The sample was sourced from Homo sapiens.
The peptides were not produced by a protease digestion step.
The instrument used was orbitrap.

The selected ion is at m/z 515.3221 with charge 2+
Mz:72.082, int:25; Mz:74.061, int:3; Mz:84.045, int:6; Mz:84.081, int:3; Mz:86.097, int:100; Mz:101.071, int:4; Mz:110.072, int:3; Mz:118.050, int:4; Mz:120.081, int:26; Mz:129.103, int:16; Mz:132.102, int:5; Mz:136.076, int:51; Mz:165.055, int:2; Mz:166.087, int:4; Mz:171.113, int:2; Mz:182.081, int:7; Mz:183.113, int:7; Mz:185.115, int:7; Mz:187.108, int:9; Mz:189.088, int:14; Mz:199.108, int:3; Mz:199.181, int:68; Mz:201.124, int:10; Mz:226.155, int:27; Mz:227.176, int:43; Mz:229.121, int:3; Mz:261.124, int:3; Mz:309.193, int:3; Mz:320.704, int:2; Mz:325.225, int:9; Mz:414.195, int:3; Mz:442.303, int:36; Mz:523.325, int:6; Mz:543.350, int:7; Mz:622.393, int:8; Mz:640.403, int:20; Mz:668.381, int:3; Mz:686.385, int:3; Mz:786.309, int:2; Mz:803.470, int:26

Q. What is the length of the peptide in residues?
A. A total of 9 residues.

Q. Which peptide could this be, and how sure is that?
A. IIYPTPKVV
Reliability: 99%

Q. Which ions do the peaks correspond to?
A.
V immonium: 72.082
T immonium: 74.061
K-NH3 immonium: 84.081
L/I immonium: 86.097
Y immonium: 136.076
internal-PT-CO: 171.113
internal-PT: 199.108
a2: 199.181
internal-PK: 226.155
b2: 227.176
internal-YP: 261.124
y6 2+: 320.704
internal-PKV: 325.225
y4: 442.303
internal-PTPKV: 523.325
y5: 543.350
y6-H2O: 622.393
y6: 640.403
y7: 803.470

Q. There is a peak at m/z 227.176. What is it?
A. The peak at m/z 227.176 comes from b2, that is, the first 2 residues (II), charge 1+.

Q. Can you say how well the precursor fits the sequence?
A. The calculated value is m/z 515.3208, and the resulting error is +2.6 ppm.

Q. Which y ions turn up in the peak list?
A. y4, y5, y6 and y7.

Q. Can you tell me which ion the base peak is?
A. At m/z 86.097: L/I immonium, corresponding to the immonium ion of leucine or isoleucine.